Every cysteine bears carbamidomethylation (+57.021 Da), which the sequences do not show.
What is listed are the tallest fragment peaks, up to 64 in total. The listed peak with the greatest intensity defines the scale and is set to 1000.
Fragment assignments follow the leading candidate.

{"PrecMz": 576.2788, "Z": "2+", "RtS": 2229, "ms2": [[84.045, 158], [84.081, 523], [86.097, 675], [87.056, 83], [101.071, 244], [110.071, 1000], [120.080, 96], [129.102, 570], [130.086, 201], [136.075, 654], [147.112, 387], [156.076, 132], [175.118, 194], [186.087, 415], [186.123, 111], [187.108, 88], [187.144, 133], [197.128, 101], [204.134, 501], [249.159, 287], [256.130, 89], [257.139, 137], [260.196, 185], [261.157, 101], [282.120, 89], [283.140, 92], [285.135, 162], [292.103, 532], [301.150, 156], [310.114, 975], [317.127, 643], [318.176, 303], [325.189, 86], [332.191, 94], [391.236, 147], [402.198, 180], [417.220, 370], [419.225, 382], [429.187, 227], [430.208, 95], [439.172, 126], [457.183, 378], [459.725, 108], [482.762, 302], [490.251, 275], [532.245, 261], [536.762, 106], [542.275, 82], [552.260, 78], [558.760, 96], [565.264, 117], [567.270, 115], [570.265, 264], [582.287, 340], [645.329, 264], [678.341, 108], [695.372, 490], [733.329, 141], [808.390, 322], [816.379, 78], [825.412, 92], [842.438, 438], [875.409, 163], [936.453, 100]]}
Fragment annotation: y1 +K at 147.112, y2 +G at 204.134, y3 +N at 318.176, y4 +T at 419.225, y5 +Y at 582.287, y6 +L at 695.372, y7 +F at 842.438, y8^2 +H at 490.251, b3 +GDH at 310.114, b4 +F at 457.183, b5 +L at 570.265, b6 +Y at 733.329, y1-H2O at 129.102, y1-NH3 at 130.086, y2-H2O at 186.123, y2-NH3 at 187.108, y3-NH3 at 301.150, y4-NH3 at 402.198, y5-NH3 at 565.264, y6-NH3 at 678.341, y7-NH3 at 825.412, b3-H2O at 292.103, b4-H2O at 439.172, b5-H2O at 552.260, a3 at 282.120, a4 at 429.187, precursor-H2O^2 at 567.270, internal HF-CO at 257.139, internal FL at 261.157, internal HF at 285.135, imm K-NH3 at 84.081, imm L/I at 86.097, imm N at 87.056, imm H at 110.071, imm F at 120.080, imm Y at 136.075
First choice: GDHFLYTNGK
Match confidence: 0.99
Modifications: none
Theoretical neutral mass: 1150.5407 Da
Precursor error: +2.0 ppm
Matched intensity: 67%
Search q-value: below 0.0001
Observed mass: 1150.543 Da

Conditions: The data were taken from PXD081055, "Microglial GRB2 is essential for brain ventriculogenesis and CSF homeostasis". In terms of species, the sample is from Mus musculus. Experimental condition: material: whole brain; genotype: microglia-specific Grb2 knockout (Cx3cr1-Cre Grb2 fl/fl); health: hydrocephalus. Digestion enzyme: trypsin. Instrument used: Q Exactive Plus. Fragmentation used: HCD.